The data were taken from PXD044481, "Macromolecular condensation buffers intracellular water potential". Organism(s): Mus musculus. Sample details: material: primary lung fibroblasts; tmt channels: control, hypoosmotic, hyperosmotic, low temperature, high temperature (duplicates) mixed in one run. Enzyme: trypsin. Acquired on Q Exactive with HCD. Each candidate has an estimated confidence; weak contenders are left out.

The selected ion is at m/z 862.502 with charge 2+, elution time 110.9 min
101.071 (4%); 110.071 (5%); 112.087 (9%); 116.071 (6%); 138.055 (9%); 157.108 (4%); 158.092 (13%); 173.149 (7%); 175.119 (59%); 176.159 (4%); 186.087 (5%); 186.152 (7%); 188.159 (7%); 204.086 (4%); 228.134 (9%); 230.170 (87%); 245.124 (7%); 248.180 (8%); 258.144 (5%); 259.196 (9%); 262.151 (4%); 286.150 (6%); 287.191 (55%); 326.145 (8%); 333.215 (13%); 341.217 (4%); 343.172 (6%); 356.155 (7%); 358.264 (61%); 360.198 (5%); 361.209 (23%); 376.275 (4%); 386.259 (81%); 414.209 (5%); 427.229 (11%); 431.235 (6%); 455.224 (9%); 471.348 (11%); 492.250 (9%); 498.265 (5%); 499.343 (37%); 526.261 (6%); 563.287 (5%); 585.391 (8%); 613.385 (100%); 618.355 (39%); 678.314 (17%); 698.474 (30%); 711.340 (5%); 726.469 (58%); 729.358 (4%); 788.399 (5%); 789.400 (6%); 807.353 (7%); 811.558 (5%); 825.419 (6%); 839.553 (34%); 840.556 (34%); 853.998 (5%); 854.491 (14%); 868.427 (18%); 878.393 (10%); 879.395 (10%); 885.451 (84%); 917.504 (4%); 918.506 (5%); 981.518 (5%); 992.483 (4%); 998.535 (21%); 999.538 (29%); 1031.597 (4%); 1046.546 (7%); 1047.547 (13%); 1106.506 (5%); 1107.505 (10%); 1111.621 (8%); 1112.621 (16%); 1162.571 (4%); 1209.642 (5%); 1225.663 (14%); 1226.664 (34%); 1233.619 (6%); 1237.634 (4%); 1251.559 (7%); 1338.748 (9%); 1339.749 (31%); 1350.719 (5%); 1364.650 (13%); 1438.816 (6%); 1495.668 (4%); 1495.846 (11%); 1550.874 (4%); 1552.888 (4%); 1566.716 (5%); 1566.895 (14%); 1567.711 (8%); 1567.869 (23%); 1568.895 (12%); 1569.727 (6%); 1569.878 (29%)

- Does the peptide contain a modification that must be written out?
  Modified: yes (a TMT 6/10/11-plex tag on the N-terminus).

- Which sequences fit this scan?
  - [TMT6plex]-GVINIIPGSGGVAGQR, 0.99

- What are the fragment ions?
  613.385 -> b4 | 230.170 -> whole tag | 885.451 -> y10 | 386.259 -> b2 | 358.264 -> a2 | 175.119 -> y1 | 726.469 -> b5 | 287.191 -> b1 | 499.343 -> b3 | 840.556 -> b6 isotope | 839.553 -> b6 | 698.474 -> a5 | 998.535 -> y11 | 868.427 -> y10-NH3 | 1225.663 -> y13 | 158.092 -> y1-NH3 | 471.348 -> a3 | 112.087 -> Imm-R-NH3 | 455.224 -> int PGSGGV | 259.196 -> a1 | 1338.748 -> y14 | 228.134 -> int IN | 585.391 -> a4 | 1111.621 -> y12 | 356.155 -> int PGSGG | 343.172 -> y3-NH3 | 431.235 -> y4 | 286.150 -> y2-NH3 | 360.198 -> y3 | 414.209 -> y4-NH3 | 186.087 -> int GQ | 788.399 -> y9 | 811.558 -> a6 | 981.518 -> y11-NH3 | 101.071 -> Imm-Q | 341.217 -> int INI | 157.108 -> y1-H2O
Another precursor seems to contribute: [TMT6plex]-MMADEALDSGLVSR/2 at m/z 862.43, with 262.151 -> y2 | 492.250 -> b2 | 563.287 -> b3 | 618.355 -> y6 | 678.314 -> b4 | 807.353 -> b5 | 878.393 -> b6 | 917.504 -> y9 | 1046.546 -> y10 | 1106.506 -> b8